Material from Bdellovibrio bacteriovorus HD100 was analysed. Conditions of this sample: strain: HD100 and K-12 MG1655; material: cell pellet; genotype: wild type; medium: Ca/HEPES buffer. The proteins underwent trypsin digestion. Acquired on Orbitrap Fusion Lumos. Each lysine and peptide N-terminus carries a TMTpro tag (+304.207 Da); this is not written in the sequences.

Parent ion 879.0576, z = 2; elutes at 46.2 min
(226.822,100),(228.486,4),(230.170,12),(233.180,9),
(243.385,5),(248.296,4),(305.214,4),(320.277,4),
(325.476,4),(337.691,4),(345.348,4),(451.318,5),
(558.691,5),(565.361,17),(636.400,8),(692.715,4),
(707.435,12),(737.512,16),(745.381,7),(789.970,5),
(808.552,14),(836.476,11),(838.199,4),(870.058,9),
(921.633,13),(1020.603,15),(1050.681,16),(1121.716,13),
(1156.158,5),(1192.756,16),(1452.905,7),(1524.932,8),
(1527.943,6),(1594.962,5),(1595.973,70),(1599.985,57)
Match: KAIEAAGGK (almost certain, 99%)
Modifications: only the fixed ones
Formula: C60[13C]21H140N14[15N]6O21
Precursor error: -1.3 ppm
Backbone bonds with an ion: 7 of 8
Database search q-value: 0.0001
Protein: Large ribosomal subunit protein uL15 (rplO, Q6MJ31)
Stretches of unproven order: none
Peaks accounted for:
(226.822,100) none,(228.486,4) none,(230.170,12) none,(233.180,9) none,
(243.385,5) none,(248.296,4) none,(305.214,4) cleaved tag,(320.277,4) none,
(325.476,4) none,(337.691,4) none,(345.348,4) none,(451.318,5) y1,
(558.691,5) none,(565.361,17) y3,(636.400,8) y4,(692.715,4) none,
(707.435,12) y5,(737.512,16) b1,(745.381,7) none,(789.970,5) none,
(808.552,14) b2,(836.476,11) y6,(838.199,4) none,(870.058,9) precursor-H2O++,
(921.633,13) b3,(1020.603,15) y8,(1050.681,16) b4,(1121.716,13) b5,
(1156.158,5) none,(1192.756,16) b6,(1452.905,7) none,(1524.932,8) none,
(1527.943,6) none,(1594.962,5) none,(1595.973,70) none,(1599.985,57) none